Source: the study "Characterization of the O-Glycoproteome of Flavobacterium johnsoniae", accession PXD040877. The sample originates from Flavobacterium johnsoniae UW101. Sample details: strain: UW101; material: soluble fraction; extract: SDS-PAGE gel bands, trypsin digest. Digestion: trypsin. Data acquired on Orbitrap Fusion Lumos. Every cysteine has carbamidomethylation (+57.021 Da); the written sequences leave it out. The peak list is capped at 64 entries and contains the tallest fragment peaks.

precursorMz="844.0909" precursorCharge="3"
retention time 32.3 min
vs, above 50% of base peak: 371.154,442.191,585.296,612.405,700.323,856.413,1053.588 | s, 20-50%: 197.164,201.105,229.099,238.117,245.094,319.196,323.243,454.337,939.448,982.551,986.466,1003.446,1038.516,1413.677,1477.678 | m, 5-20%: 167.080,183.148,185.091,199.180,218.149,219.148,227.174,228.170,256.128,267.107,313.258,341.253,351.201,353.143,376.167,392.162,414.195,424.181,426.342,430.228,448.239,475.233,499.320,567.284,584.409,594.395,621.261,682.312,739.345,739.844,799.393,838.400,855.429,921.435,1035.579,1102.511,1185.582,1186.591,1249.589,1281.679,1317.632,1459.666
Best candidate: KVIISAPSADAPMFVM[Oxidation]GVN[Deamidated]HETAK (99%)
Modified residues: oxidation on M16 and deamidation on N19
Molecular formula: C111H180N28O35S2
Precursor mass error: -3.9 ppm
Intensity explained: 84%
Backbone bonds with an ion: 16 of 23
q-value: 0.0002
Taxon: Flavobacterium johnsoniae
Residues whose order the peaks leave open: K1-V2, S5-A6, P7-D10, P12-M13, A23-K24
What each peak is:
ion	m/z
PS-H2O internal	167.080
PS internal	185.091
II-CO internal	199.180
PM-CO internal	201.105
y2	218.149
II internal	227.174
b2	228.170
PM internal	229.099
SAP-H2O internal	238.117
SAP internal	256.128
HE internal	267.107
a3	313.258
y3	319.196
b3-H2O	323.243
b3	341.253
PSAD internal	371.154
PMF internal	376.167
a4	426.342
y4-H2O	430.228
PSADA internal	442.191
y4	448.239
b4	454.337
PMFV internal	475.233
y5-H2O	567.284
a6	584.409
y5	585.296
b6-H2O	594.395
b6	612.405
y6-H2O	682.312
y6	700.323
y13 2+	739.345
y13 2+ M+1	739.844
y7	799.393
y8-H2O	838.400
y8	856.413
y9-CH4SO	939.448
b10	982.551
y9	1003.446
b11-H2O	1035.579
y10-CH4SO	1038.516
b11	1053.588
y10	1102.511
y11-CH4SO	1185.582
y11-CH4SO M+1	1186.591
y11	1249.589
b13	1281.679
y13-CH4SO	1413.677
y13-H2O	1459.666
y13	1477.678